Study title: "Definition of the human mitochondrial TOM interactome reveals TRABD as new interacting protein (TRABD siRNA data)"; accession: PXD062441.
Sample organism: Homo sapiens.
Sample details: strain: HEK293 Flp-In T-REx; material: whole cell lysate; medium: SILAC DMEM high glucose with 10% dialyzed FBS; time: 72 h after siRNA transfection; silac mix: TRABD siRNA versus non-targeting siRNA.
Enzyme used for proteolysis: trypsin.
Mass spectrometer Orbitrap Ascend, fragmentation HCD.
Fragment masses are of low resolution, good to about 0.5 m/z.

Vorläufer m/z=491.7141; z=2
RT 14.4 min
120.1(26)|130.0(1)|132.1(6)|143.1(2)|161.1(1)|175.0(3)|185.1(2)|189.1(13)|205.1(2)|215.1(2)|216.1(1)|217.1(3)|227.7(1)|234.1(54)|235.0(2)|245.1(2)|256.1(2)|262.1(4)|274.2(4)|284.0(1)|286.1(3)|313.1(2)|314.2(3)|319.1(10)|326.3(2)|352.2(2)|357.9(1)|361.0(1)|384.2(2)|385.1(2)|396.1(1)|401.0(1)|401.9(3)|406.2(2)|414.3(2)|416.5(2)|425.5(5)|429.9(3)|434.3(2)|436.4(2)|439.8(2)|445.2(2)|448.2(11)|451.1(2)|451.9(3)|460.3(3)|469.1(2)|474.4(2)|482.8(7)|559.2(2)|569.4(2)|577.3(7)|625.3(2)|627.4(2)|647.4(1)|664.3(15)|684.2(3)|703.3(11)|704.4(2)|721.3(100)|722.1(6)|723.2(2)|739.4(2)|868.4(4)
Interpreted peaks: 175.0: y1, 448.2: y4, 577.3: y5, 721.3: y7, 868.4: y8, 234.1: a2, 319.1: b3 or y3, 664.3: y6 or b6, 703.3: b7-H2O or y7-H2O, 482.8: precursor-H2O 2+, 120.1: imm. F, 722.1: y7 iso1
Suggested sequence: [Carbamidomethyl]-GFGSEEGSR
Estimated confidence: good
PTMs: carbamidomethylation on the N-terminus; Formula: C39H59N13O17; Mass error: -1.6 ppm; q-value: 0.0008; Protein match: RNA-binding protein 8A (RBM8A, Q9Y5S9); Taxon: Homo sapiens; Precursor neutral mass: 981.414 Da